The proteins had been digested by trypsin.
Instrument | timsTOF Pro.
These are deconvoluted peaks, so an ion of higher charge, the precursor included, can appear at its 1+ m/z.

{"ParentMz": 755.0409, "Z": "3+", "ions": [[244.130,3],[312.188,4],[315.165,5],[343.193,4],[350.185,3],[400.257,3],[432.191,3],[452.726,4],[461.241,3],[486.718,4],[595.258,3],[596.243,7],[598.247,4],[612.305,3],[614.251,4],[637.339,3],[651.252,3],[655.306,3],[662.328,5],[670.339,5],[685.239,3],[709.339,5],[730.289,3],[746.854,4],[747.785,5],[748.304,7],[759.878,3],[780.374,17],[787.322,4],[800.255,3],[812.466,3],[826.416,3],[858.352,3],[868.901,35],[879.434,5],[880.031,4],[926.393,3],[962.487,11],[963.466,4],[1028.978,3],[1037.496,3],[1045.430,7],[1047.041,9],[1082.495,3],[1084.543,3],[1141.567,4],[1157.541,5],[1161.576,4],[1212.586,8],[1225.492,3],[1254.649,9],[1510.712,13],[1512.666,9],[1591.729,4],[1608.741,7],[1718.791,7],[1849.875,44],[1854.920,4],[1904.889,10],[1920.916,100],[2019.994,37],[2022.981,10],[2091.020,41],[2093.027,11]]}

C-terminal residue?
Lysine, K.

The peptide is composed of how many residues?
It contains 21 residues.

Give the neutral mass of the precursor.
Neutral mass = 3 × (m/z − 1.00728) = 2262.101 Da.

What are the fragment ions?
596.243 -> y5; 709.339 -> y6 +L; 780.374 -> y7 +A; 879.434 -> y8 +V; 1608.741 -> y14; 868.901 -> y15^2 +Q; 1849.875 -> y16 +L; 1920.916 -> y17 +A; 2019.994 -> y18 +V; 2091.020 -> y19 +A; 244.130 -> b3 +TAA; 343.193 -> b4 +V; 1591.729 -> y14-NH3; 1718.791 -> y15-H2O; 1037.496 -> y19-NH3^2; 432.191 -> internal ALC(cam)S

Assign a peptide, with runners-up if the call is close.
TAAVALQEEREDAVALC(cam)SMAK
Confidence in the match: 99%

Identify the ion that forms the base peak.
At m/z 1920.916 the ion is y17, which denotes the last 17 residues (ALQEEREDAVALCSMAK), charge 1+.

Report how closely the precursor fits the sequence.
The deviation from the calculated m/z of 755.0401 is +1.1 ppm.